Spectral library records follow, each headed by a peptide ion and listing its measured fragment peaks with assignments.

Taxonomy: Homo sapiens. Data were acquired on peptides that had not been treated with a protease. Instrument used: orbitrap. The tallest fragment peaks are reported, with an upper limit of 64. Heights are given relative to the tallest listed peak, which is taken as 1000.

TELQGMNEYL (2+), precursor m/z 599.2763
110.071=76 119.049=53 120.081=173 129.102=154 131.118=20 132.102=184 [y1] 133.086=93 136.076=1000 [immonium Y]
137.060=22 143.118=21 159.076=21 159.092=78 166.086=39 169.133=31 173.092=47 173.128=27
184.073=22 185.092=24 197.128=25 201.087=26 201.123=32 203.103=130 [a2] 211.144=21 213.087=20 [b2-H2O]
215.139=33 [int EL-CO] 216.098=27 [int NE-CO] 225.123=23 [int EL-H2O] 226.082=49 [int NE-H2O] 231.098=224 [b2] 242.150=63 [int LQ] 243.134=40 [int EL] 244.093=95 [int NE]
247.108=20 259.122=33 265.119=29 279.134=35 295.165=82 [y2] 299.172=45 [int LQG] 317.127=21 [int QGM] 344.182=39 [b3]
371.166=27 373.135=23 396.290=23 407.157=21 [int NEY] 414.145=22 414.300=147 432.155=35 [int GMNE] 432.274=32
432.311=80 510.249=19 529.261=36 [b5] 543.186=61 581.362=65 605.218=20 643.333=18 673.297=29
727.454=20 771.391=53 821.342=21 874.527=53 903.385=20 [b8] 946.498=44 1049.526=93 1196.601=113
Posterior probability: 99%

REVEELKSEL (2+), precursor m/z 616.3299
110.071=88 120.081=87 129.102=842 132.102=102 [y1] 136.076=228 137.060=24 143.118=38 147.113=24
153.102=24 157.108=35 171.076=46 171.113=79 173.081=33 189.087=185 [int SE-CO] 195.113=41 197.128=76
198.123=23 199.071=33 [int SE-H2O] 201.123=24 [int EV-CO] 217.082=275 [int SE] 229.118=30 [int EV] 242.186=36 [int LK] 243.134=159 [y2-H2O] 249.160=47
257.101=32 269.125=26 [b2-NH3] 286.151=30 [b2] 329.174=24 367.139=29 385.219=33 [b3] 421.185=29 421.222=32
423.198=23 476.271=56 [y4] 481.251=30 497.235=36 [b4-NH3] 514.262=192 [b4] 545.270=24 573.267=24 598.285=49
605.944=49 626.278=108 [b5-NH3] 643.304=1000 [b5] 710.382=26 711.366=32 728.393=433 [a6] 738.378=36 [b6-H2O] 739.361=42 [b6-NH3]
756.388=759 [b6] 773.415=536 867.457=111 [b7-NH3] 884.483=549 [b7] 923.493=129 935.494=130 943.519=99 [a8] 953.501=319 [b8-H2O]
971.513=380 [b8] 1072.563=73 [a9] 1082.546=70 [b9-H2O] 1100.552=178 [b9] 1118.565=89 1185.649=51 1214.717=25 1231.671=82
Posterior probability: 99%